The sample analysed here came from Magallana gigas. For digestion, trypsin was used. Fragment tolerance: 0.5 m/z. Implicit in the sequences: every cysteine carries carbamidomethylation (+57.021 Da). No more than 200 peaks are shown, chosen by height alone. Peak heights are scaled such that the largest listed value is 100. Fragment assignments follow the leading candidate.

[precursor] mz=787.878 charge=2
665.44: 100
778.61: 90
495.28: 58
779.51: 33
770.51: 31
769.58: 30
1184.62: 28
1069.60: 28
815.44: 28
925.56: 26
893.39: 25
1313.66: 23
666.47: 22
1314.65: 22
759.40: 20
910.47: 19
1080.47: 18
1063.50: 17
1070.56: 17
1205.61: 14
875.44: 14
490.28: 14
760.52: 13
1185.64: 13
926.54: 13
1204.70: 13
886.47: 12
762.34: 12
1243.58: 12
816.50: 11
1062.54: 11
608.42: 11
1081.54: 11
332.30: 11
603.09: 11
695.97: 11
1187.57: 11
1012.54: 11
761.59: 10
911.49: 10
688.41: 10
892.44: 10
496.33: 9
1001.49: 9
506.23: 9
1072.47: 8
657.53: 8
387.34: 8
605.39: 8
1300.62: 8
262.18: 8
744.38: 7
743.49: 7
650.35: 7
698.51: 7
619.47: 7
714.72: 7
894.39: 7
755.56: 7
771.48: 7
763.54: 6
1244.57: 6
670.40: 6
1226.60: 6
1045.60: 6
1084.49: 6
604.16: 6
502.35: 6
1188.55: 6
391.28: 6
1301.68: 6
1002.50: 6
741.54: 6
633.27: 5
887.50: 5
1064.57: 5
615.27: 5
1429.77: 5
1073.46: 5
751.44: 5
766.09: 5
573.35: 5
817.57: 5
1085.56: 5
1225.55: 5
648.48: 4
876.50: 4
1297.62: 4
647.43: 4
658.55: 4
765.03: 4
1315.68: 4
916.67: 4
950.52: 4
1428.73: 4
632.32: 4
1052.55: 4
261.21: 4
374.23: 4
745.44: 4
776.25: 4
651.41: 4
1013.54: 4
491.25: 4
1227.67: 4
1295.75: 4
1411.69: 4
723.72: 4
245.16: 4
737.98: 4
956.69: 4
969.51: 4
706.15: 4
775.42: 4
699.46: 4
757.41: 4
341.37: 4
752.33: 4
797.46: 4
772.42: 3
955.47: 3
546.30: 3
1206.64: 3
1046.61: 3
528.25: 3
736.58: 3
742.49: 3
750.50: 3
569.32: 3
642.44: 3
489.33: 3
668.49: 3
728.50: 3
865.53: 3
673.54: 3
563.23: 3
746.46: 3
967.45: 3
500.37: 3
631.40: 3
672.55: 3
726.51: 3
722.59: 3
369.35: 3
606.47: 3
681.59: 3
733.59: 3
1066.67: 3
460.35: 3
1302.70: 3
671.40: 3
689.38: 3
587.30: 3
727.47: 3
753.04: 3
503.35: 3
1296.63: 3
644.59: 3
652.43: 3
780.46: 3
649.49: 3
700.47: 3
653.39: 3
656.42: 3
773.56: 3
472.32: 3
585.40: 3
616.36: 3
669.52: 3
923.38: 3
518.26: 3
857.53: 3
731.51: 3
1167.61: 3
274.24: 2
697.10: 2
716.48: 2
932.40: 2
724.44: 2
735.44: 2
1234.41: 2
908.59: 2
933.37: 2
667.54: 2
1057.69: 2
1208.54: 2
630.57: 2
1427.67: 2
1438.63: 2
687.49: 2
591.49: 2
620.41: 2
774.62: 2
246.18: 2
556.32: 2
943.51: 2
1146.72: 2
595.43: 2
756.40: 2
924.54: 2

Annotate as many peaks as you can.
y2 +NK 261.21
y3 +A 332.30
y4 +Y 495.28
y5 +L 608.42
y6 +G 665.44
y8 +FI 925.56
y9 +S 1012.54
y10 +G 1069.60
y11 +D 1184.62
y12 +E 1313.66
y12++ 657.53
y13 +N 1427.67
b2 +FN 262.18
b3 +E 391.28
b4 +D 506.23
b5 +G 563.23
b6 +S 650.35
b8 +FI 910.47
b9 +G 967.45
b10 +L 1080.47
b11 +Y 1243.58
b12 +A 1314.65
b13 +N 1428.73
y6-H2O 647.43
y11-NH3 1167.61
b2-NH3 245.16
b3-NH3 374.23
b5-NH3 546.30
b6-H2O 632.32
b6-NH3 633.27
b8-H2O 892.44
b8-NH3 893.39
b10-H2O 1062.54
b10-NH3 1063.50
b11-H2O 1225.55
b11-NH3 1226.60
b12-NH3 1297.62
b13-NH3 1411.69
y4 13C 496.33
b6 13C 651.41
y6 13C 666.47
b8-NH3 13C 894.39
b8 13C 911.49
y8 13C 926.54
y9 13C 1013.54
b10-NH3 13C 1064.57
y10 13C 1070.56
b10 13C 1081.54
y11 13C 1185.64
b11-NH3 13C 1227.67
b11 13C 1244.57
b12 13C 1315.68

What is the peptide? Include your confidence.
#1 FNEDGSFIGLYANK (0.99)